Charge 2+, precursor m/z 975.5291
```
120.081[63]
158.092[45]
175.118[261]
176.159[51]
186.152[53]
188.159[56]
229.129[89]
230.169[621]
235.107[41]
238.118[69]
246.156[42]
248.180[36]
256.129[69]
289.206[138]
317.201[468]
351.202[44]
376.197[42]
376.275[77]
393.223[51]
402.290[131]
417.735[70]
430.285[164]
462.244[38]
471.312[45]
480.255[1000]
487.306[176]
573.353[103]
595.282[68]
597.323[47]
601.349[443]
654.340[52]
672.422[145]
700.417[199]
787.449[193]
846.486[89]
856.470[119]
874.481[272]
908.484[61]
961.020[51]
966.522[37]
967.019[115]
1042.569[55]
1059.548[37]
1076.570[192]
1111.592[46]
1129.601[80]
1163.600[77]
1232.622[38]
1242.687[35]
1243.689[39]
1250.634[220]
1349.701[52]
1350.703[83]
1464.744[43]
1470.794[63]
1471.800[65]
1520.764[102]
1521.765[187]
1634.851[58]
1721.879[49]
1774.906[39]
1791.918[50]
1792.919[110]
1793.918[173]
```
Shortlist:
1. (tmt)-SIGNVSSPASILDSFAR - very high, 99%
PTMs: a TMT 6/10/11-plex tag on the N-terminus; Formula: C82[13C]4H141N22[15N]O28; Monoisotopic mass: 1949.0421 Da; Matched intensity: 87%; Bonds covered: 15 of 16; Protein match: LD06050p (Dmel\CG5026, Q8SZY7); Protein positions: 329-345; Organism: Drosophila melanogaster; Precursor neutral mass: 1949.044 Da; Order not shown by the fragments: P8-A9
Annotation:
  120.08 immonium F
  158.09 y1-NH3
  175.12 y1
  229.13 y2-NH3
  230.17 whole tag
  235.11 internal SF
  238.12 internal SPA-H2O
  246.16 y2
  256.13 internal SPA
  289.21 a1
  317.20 b1
  376.20 y3-NH3
  393.22 y3
  402.29 a2
  430.29 b2
  462.24 y4-H2O
  480.26 y4
  487.31 b3
  573.35 a4
  595.28 y5
  597.32 internal PASILD
  601.35 b4
  672.42 a5
  700.42 b5
  787.45 b6
  846.49 a7
  856.47 b7-H2O
  874.48 b7
  908.48 y8
  966.52 parent-H2O 2+
  967.02 parent-NH3 2+
  1042.57 b9
  1059.55 y10-NH3
  1076.57 y10
  1111.59 b10-H2O
  1129.60 b10
  1163.60 y11
  1232.62 y12-H2O
  1242.69 b11
  1243.69 b11 13C
  1250.63 y12
  1349.70 y13
  1350.70 y13 13C
  1470.79 b13
  1471.80 b13 13C
  1520.76 y15
  1521.77 y15 13C

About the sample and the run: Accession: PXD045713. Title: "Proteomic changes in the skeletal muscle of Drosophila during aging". Sample: Drosophila melanogaster. Recorded for this sample: run type: fraction series; strain: w1118; material: thorax (skeletal muscle), male; mixed conditions: age 1 week and 8 weeks; fraction: 4. Proteins were digested with trypsin. MS instrument: Orbitrap Fusion | fragmentation: HCD.